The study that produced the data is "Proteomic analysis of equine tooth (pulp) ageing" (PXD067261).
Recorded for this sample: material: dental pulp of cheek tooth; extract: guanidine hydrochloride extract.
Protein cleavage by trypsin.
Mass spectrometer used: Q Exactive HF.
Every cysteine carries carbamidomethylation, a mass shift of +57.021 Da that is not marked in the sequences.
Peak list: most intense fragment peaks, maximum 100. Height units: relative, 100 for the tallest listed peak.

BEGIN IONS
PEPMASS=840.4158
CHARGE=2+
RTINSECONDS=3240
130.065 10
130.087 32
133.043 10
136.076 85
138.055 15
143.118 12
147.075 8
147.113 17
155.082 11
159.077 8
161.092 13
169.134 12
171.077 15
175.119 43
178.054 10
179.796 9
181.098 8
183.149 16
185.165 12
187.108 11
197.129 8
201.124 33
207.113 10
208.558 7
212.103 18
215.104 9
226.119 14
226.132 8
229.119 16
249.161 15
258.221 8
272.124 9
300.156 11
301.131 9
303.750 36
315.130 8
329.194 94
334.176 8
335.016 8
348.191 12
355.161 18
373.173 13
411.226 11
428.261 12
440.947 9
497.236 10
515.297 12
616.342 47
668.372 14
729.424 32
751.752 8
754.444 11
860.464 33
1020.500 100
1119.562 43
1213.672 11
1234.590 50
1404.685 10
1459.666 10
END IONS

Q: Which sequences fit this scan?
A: TSSGLDVCMITSVPGR (confidence 90%)

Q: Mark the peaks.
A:
1020.500: y9+
329.194: y3+
1234.590: y11+
616.342: y6+
1119.562: y10+
175.119: y1+
860.464: y8+
201.124: internal-LD-CO
729.424: y7+
229.119: internal-LD
171.077: b2-H2O+
373.173: internal-SGLD
161.092: a2+
428.261: y4+
515.297: y5+
169.134: internal-VP-CO
187.108: internal-SV
155.082: internal-PG
133.043: immonium C(cam)
1404.685: y13+
215.104: internal-DV
315.130: b4-H2O+
197.129: internal-VP

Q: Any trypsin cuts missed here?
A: No site was missed.

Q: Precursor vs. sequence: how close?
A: Error in ppm: +9.0 (calculated m/z 840.4082).

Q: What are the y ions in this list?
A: y1, y3, y4, y5, y6, y7, y8, y9, y10, y11 and y13.